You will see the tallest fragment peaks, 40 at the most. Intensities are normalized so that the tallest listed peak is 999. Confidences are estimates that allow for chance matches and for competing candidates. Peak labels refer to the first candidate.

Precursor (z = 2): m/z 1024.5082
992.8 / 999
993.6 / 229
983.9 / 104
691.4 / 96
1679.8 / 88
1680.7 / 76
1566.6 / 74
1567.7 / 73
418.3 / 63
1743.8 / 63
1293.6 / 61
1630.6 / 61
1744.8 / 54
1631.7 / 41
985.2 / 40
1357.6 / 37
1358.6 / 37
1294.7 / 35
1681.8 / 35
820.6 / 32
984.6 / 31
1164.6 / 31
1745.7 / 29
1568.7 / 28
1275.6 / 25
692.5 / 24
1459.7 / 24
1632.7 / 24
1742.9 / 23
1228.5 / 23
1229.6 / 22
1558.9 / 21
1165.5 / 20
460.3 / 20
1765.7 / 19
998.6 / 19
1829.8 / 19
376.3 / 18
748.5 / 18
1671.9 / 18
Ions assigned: 418.3 -> b(1) | 460.3 -> y(4) | 691.4 -> b(4) | 692.5 -> b(4) isotope | 820.6 -> b(5) | 1228.5 -> y(10) | 1229.6 -> y(10) isotope | 1357.6 -> y(11) | 1358.6 -> y(11) isotope | 1630.6 -> y(14) | 1631.7 -> y(14) isotope
Likeliest peptide: (itraq8)-LGTDESC(cam)FNM(ox)ILATR, good
PTMs: an iTRAQ 8-plex tag on the N-terminus, carbamidomethylation on C7 and oxidation on M10
Formula: C79[13C]7H142N23[15N]O29S2
Bonds covered: 4 of 14
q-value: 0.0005
Source protein: Annexin (Anxa7, F7F6D1)
Location: 366-380
Neutral mass: 2047.002 Da
Residues whose order the peaks leave open: G2-D4, S6-I11, L12-R15

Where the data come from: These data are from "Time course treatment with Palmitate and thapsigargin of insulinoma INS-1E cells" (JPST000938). Sample: Rattus rattus. Experimental condition: material: INS-1E insulinoma cells; strain: INS-1E. The proteins underwent trypsin digestion. Which instrument and fragmentation? LTQ Orbitrap Velos and CID. Fragments were measured at unit resolution, so match them within 0.5 m/z.